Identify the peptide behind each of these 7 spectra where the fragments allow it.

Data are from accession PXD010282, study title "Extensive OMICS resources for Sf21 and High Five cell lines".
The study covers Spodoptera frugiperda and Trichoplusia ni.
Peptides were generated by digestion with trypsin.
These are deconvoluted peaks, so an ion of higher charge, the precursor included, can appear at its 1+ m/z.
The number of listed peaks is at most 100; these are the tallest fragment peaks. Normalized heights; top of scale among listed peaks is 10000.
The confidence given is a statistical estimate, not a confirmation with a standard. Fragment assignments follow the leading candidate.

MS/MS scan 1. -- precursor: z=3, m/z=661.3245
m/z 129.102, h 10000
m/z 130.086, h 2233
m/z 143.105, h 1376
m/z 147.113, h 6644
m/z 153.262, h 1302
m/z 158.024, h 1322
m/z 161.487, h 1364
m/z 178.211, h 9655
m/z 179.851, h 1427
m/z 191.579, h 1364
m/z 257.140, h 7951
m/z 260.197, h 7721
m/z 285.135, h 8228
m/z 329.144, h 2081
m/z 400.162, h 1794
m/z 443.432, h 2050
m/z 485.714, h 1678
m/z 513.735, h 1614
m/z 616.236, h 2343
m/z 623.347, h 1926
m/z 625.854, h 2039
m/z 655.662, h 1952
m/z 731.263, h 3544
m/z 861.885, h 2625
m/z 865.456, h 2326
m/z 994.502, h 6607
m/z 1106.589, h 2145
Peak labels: {"y1": 147.113, "y2": 260.197, "y5": 623.347, "y8": 994.502, "y10^2": 625.854, "b2": 285.135, "b3": 400.162, "b5": 616.236, "b6": 731.263, "y1-H2O": 129.102, "y1-NH3": 130.086, "b3-H2O^2": 191.579, "b8-NH3^2": 485.714, "a2": 257.140}
Hits: {"HFDTN(deam)DKKEELYAELK at M+1": "90%"}
Elemental formula: C88H133N21O31
Monoisotopic mass: 1979.9476 Da
Matched intensity: 67%
Cleavages seen: 8 of 15
Order taken from the database: H1-F2, T4-N5, E9-L11, Y12-E14

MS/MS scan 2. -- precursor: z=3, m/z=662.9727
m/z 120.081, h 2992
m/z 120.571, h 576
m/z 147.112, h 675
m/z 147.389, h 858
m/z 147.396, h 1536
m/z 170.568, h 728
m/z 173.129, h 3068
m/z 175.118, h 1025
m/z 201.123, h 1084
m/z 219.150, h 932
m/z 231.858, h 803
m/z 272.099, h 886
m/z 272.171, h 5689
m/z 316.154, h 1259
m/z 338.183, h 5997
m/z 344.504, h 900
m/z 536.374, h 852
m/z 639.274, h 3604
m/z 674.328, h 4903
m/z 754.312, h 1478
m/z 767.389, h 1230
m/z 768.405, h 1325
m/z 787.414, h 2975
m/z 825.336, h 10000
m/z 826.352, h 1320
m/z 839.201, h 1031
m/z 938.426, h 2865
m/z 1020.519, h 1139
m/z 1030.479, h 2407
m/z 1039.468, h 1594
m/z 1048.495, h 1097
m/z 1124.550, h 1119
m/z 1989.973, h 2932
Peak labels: {"y1": 175.118, "y2": 338.183, "y5": 639.274, "y6": 754.312, "y7": 825.336, "y8": 938.426, "y9": 1039.468, "b6": 674.328, "b7": 787.414, "b9": 1048.495, "b9-H2O": 1030.479, "immonium F": 120.081}
Hits: {"ERPGSFLC(cam)TIADGEDYR at M+1": "99%"}
Elemental formula: C84H128N24O30S
Monoisotopic mass: 1984.8949 Da
Matched intensity: 58%
Cleavages seen: 9 of 16
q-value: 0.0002
Order taken from the database: E1-F6, G13-D15

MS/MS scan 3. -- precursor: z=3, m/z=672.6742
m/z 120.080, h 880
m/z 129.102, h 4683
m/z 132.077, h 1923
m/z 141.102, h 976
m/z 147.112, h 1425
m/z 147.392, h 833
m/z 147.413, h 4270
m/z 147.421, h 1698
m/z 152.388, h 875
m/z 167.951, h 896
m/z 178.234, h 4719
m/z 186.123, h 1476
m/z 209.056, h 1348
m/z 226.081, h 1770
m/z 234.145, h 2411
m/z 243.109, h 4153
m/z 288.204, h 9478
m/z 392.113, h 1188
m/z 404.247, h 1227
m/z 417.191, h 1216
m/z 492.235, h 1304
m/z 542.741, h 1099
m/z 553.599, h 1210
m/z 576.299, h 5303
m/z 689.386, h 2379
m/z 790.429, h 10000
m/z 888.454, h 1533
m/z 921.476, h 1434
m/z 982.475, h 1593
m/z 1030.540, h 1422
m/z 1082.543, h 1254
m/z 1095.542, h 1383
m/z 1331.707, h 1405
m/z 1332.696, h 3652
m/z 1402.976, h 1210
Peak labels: {"y1": 147.112, "y2": 234.145, "y4": 404.247, "y6": 576.299, "y7": 689.386, "y8": 790.429, "y9": 921.476, "y13": 1331.707, "b2": 243.109, "b9": 982.475, "b10": 1095.542, "y1-H2O": 129.102, "b2-NH3": 226.081, "int(GK)": 186.123}
Hits: {"NQEQGKPAEIMTIGDAVSK": "99%"}
Elemental formula: C84H142N24O31S
Monoisotopic mass: 2014.9994 Da
Matched intensity: 49%
Cleavages seen: 10 of 18
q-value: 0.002
Taxon: Trichoplusia ni
Order taken from the database: N1-Q2, E3-K6, P7-E9, G14-D15, A16-V17

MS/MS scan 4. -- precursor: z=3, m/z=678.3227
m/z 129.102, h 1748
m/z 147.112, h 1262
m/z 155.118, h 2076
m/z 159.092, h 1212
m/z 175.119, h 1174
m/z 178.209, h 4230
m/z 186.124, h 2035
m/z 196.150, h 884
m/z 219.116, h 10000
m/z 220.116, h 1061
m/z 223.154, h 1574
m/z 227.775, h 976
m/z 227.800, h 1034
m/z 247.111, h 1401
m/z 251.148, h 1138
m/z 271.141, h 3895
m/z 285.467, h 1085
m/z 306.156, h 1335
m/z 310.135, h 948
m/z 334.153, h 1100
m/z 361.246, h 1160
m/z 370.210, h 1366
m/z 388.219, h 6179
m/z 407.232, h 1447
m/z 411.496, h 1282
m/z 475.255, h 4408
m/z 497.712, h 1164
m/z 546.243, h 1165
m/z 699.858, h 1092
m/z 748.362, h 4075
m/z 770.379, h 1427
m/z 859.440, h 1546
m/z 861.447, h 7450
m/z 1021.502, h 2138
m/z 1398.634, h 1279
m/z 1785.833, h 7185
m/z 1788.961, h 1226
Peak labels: {"y1": 147.112, "y4": 388.219, "y5": 475.255, "y7": 748.362, "y8": 861.447, "y16": 1785.833, "b2": 247.111, "y1-H2O": 129.102, "y2-H2O": 186.124, "y4-H2O": 370.210, "y14-NH3^2": 770.379, "a2": 219.116, "int(HL-CO)": 223.154, "int(HL)": 251.148, "immonium W": 159.092}
Hits: {"M(ox)VNDTETNHLISWSPSGK at M+1": "90%"}
Elemental formula: C86H134N24O31S
Monoisotopic mass: 2030.9368 Da
Matched intensity: 61%
Cleavages seen: 6 of 17
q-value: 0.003
Taxon: Trichoplusia ni
Order taken from the database: M1-V2, N3-L10, S12-W13, P15-G17

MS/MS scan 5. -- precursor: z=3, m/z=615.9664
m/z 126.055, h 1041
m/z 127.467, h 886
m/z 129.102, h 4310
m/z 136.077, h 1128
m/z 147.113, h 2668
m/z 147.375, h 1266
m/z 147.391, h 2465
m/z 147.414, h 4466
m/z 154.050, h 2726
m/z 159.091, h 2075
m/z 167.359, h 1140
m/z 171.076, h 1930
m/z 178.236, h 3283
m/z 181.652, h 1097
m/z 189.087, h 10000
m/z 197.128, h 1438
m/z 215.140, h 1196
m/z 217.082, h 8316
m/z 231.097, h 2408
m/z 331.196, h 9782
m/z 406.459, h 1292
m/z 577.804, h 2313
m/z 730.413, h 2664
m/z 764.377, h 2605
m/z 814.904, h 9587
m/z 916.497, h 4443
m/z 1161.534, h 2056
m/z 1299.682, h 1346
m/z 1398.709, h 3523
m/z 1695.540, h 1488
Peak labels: {"y1": 147.113, "y3": 331.196, "y8": 916.497, "y10^2": 577.804, "y12": 1398.709, "y13^2": 764.377, "y14^2": 814.904, "b2": 217.082, "y1-H2O": 129.102, "a2": 189.087, "int(LT-H2O)": 197.128, "int(LT)": 215.140, "int(ET)": 231.097, "immonium Y": 136.077}
Hits: {"SETEMLTHYSVVHPSK at M+1": "90%"}
Elemental formula: C80H125N21O27S
Monoisotopic mass: 1843.8774 Da
Matched intensity: 67%
Cleavages seen: 7 of 15
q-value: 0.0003
Taxon: Trichoplusia ni
Order taken from the database: S1-E2, M5-L6, T7-H8, Y9-H13, P14-S15

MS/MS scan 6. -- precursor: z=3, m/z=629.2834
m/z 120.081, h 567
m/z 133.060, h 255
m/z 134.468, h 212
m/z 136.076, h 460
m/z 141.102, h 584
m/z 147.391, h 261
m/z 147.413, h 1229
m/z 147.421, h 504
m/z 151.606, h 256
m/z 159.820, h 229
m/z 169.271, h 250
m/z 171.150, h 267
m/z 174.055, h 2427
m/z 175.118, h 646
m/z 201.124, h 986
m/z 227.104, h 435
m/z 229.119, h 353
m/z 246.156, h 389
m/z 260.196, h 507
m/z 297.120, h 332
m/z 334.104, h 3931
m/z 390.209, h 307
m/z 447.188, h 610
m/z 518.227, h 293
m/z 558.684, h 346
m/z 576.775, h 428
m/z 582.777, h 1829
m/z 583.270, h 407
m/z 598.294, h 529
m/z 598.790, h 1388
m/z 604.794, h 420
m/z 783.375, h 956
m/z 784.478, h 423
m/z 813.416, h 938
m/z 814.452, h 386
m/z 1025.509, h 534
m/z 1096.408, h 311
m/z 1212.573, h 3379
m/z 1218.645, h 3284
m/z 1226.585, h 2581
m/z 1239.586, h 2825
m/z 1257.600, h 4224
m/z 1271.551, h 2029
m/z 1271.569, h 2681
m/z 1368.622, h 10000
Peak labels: {"y1": 175.118, "y2": 246.156, "y7": 783.375, "y11": 1271.569, "y12": 1368.622, "b2": 334.104, "b3": 447.188, "b4": 518.227, "immonium F": 120.081}
Hits: {"DW(diox)IAPPEFDHAEAEAR": "40%", "something else": "60%"}

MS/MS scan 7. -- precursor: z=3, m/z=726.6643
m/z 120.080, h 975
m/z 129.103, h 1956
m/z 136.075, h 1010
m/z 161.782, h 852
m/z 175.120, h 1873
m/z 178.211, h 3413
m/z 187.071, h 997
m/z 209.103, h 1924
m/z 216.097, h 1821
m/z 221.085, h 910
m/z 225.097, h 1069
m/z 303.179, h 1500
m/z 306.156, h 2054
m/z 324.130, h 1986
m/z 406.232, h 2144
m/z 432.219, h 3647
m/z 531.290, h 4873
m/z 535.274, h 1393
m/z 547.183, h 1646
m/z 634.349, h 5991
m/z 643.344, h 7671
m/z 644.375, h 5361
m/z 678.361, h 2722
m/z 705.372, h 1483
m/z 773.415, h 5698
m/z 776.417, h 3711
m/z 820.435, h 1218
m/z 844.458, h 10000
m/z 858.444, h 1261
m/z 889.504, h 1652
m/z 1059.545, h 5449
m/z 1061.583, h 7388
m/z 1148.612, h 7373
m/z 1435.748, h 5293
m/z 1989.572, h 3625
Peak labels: {"y1": 175.120, "y2": 303.179, "y3": 432.219, "y4": 531.290, "y5": 644.375, "y6": 773.415, "y7": 844.458, "y9": 1059.545, "b2": 187.071}
Hits: {"ADVN(deam)GGMADMGVSQAELVEQR": "90%"}
Elemental formula: C87H144N26O35S2
Monoisotopic mass: 2176.9729 Da
Matched intensity: 35%
Cleavages seen: 9 of 20
Taxon: Trichoplusia ni
Order taken from the database: A1-D2, V3-V12, S13-Q14